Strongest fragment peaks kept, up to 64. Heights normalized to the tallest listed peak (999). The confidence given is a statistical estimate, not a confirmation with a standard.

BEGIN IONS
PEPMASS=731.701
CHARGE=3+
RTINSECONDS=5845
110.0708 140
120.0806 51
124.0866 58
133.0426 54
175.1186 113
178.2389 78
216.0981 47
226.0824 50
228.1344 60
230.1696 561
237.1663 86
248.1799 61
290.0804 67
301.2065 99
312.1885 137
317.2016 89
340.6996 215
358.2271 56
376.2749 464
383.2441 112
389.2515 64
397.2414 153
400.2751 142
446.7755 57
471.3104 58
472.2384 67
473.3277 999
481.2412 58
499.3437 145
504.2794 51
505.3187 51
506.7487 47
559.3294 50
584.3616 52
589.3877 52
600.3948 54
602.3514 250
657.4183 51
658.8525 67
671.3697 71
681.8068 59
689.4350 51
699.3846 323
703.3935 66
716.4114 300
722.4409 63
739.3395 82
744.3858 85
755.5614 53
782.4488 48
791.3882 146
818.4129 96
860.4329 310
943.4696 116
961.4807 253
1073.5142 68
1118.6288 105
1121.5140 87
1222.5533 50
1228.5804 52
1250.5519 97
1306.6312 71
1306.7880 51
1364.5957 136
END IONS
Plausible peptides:
  [TMT6plex]-SWVEETC[Carbamidomethyl]ENINEPK[TMT6plex] 99%
Chemical formula: C89[13C]8H151N21[15N]2O32S; Monoisotopic mass: 2192.0825 Da; Bond coverage: 10 of 13; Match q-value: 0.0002; Measured neutral mass: 2192.081 Da; Order taken from the database: W2-V3, N11-E12
Peak identities:
473.3277  y2
230.1696  intact tag
376.2749  y1
699.3846  y4-NH3
860.4329  b5
716.4114  y4
961.4807  b6
602.3514  b3
1364.5957  b9
943.4696  b6-H2O
1250.5519  b8
317.2016  b1
1121.5140  b7
237.1663  y2 2+
290.0804  internal-C[Carbamidomethyl]E
228.1344  internal-NI
133.0426  immonium C(cam)
584.3616  y3-H2O
1222.5533  a8

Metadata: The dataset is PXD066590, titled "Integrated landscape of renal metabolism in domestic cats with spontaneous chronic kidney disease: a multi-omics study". The sample is from Felis catus. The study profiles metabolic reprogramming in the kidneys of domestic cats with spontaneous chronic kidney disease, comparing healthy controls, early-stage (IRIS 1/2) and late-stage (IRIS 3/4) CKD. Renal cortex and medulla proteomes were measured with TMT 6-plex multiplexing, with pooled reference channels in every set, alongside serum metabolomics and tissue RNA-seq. Digestion: trypsin. Recorded on Orbitrap Fusion Lumos.